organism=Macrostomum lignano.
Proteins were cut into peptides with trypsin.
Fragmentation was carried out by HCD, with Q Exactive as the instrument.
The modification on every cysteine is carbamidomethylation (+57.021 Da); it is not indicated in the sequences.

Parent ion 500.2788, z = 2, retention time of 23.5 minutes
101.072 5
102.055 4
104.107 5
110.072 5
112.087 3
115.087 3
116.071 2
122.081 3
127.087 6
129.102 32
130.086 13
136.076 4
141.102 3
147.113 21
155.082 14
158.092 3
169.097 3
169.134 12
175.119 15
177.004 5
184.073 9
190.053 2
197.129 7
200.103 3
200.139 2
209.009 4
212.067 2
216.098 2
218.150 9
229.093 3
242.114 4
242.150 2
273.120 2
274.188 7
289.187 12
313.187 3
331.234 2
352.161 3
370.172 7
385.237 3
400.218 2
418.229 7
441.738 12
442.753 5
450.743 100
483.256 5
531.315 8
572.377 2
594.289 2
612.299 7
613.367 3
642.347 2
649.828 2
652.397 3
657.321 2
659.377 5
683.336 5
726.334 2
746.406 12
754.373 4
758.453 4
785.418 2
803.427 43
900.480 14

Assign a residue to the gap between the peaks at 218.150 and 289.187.
The gap comes to 71.037. The residue that fits is alanine (A), residue mass 71.037.

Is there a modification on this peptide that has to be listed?
No modifications to list.

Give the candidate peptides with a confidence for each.
#1 VPGSQLEAAK 0.99

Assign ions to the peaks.
- 147.113: y1 +K
- 218.150: y2 +A
- 289.187: y3 +A
- 418.229: y4 +E
- 531.315: y5 +L
- 659.377: y6 +Q
- 746.406: y7 +S
- 803.427: y8 +G
- 900.480: y9 +P
- 450.743: y9++
- 197.129: b2 +VP
- 129.102: y1-H2O
- 130.086: y1-NH3
- 200.139: y2-H2O
- 400.218: y4-H2O
- 642.347: y6-NH3
- 785.418: y8-H2O
- 441.738: y9-H2O++
- 169.134: a2
- 127.087: internal PG-CO
- 155.082: internal PG
- 216.098: internal SQ
- 242.114: internal PGS
- 242.150: internal QL
- 273.120: internal GSQ
- 370.172: internal PGSQ
- 483.256: internal PGSQL
- 612.299: internal PGSQLE
- 101.072: imm(Q)
- 102.055: imm(E)

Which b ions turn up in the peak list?
b2.

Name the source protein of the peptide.
SAP domain-containing protein (BOX15_Mlig028586g1, A0A267FDZ8), residues 102 to 111; the same sequence is also encoded elsewhere (other genes: 1).